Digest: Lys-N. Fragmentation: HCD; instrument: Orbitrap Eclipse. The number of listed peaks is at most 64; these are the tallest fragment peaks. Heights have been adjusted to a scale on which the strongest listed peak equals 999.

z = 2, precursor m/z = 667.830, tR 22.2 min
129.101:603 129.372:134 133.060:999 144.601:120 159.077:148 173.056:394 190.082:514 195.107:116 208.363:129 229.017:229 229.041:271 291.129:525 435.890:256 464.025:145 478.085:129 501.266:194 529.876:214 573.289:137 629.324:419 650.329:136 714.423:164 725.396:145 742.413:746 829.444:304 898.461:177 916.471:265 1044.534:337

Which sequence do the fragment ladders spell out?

The precursor m/z of 667.830 at charge 2+ translates to a neutral mass of 1333.645 Da.

y fragments, read from the C-terminus, starting with one water and one proton (19.018):
y1 133.060: +114.042 = N
y2 190.082: +57.022 = G
y3 291.129: +101.047 = T
Delta mass, final y ion to intact peptide (MH+): 1043.52 = an unread stretch

b fragments, read from the N-terminus, starting with one proton (1.007):
b? 501.266: +500.259 = an unread stretch
b? 629.324: +128.058 = Q
b? 742.413: +113.089 = L/I
b? 829.444: +87.031 = S
b? 916.471: +87.027 = S
b? 1044.534: +128.063 = Q
Beyond the last b ion, up to the whole peptide (MH+, less water): 272.11 = an unread stretch

The steps fix [500.259]QLSSQTGN, where a mass stands for residues that they leave open. I and L are not distinguished.

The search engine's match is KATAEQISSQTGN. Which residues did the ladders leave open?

KATAE weighs 500.259, for the gap of 500.259.
Total: 1333.647 Da calculated, 1333.645 Da from the precursor.

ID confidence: 0.99
Assignments:
y1 133.06
TG internal 159.08
y2-NH3 173.06
y2 190.08
y3 291.13
b5 501.27
b11^2+ 573.29
b6 629.32
b7 742.41
b8 829.44
b9-H2O 898.46
b9 916.47
b10 1044.53